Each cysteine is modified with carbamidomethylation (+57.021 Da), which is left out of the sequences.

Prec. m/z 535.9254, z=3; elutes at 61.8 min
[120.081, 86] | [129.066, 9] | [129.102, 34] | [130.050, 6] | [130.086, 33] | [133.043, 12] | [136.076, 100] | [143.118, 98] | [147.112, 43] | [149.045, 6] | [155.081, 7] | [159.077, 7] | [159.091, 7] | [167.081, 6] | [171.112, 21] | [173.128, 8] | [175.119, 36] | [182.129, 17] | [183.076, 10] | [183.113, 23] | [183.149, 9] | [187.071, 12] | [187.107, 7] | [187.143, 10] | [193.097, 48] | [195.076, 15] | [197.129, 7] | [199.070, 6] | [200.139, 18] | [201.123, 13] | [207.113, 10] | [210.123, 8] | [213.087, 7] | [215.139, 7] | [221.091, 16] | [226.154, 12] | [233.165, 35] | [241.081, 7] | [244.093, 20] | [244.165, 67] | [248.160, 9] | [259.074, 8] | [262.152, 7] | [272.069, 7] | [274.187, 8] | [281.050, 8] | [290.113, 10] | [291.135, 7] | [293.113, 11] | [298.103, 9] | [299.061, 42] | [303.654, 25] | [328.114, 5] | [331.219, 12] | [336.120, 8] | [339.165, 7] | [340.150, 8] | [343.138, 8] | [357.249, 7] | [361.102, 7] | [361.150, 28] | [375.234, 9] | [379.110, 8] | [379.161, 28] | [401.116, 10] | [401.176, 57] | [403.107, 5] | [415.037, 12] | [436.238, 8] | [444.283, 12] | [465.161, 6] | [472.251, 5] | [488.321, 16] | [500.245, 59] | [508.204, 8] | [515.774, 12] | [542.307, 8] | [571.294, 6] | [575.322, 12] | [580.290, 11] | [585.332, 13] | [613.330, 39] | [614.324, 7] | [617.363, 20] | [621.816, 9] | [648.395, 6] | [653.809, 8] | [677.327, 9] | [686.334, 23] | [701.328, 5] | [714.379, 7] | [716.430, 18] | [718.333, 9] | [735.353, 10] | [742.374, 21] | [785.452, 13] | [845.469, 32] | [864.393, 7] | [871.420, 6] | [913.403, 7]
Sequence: REDVLEECMSLPK (prob. 0.99)
Elemental formula: C66H112N18O24S2
Theoretical neutral mass: 1604.7538 Da
Mass error: +0.3 ppm
Intensity explained: 28%
Bonds covered: 10 of 12
From protein: mRNA export factor GLE1 (GLE1, Q53GS7)
Residues: 32-44
Taxon: Homo sapiens
Precursor neutral mass: 1604.754 Da
Order not fixed by the main ion series: R1-D3
Peak labels: 147.112 -> y1 | 244.165 -> y2 | 357.249 -> y3 | 444.283 -> y4 | 575.322 -> y5 | 735.353 -> y6 | 864.393 -> y7 | 401.176 -> b3 | 500.245 -> b4 | 613.330 -> b5 | 742.374 -> b6 | 871.420 -> b7 | 129.102 -> y1-H2O | 130.086 -> y1-NH3 | 226.154 -> y2-H2O | 718.333 -> y6-NH3 | 472.251 -> a4 | 585.332 -> a5 | 714.379 -> a6 | 361.102 -> internal CMS-H2O | 379.110 -> internal CMS | 133.043 -> immonium C(cam)
Probably co-isolated: QVEVELLSR (2+), giving 175.119 -> y1 | 262.152 -> y2 | 375.234 -> y3 | 488.321 -> y4 | 617.363 -> y5 | 716.430 -> y6 | 845.469 -> y7

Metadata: The study covers Caenorhabditis elegans and Homo sapiens. Proteins were subjected to digestion with trypsin. Data were collected with HCD fragmentation on Q Exactive HF.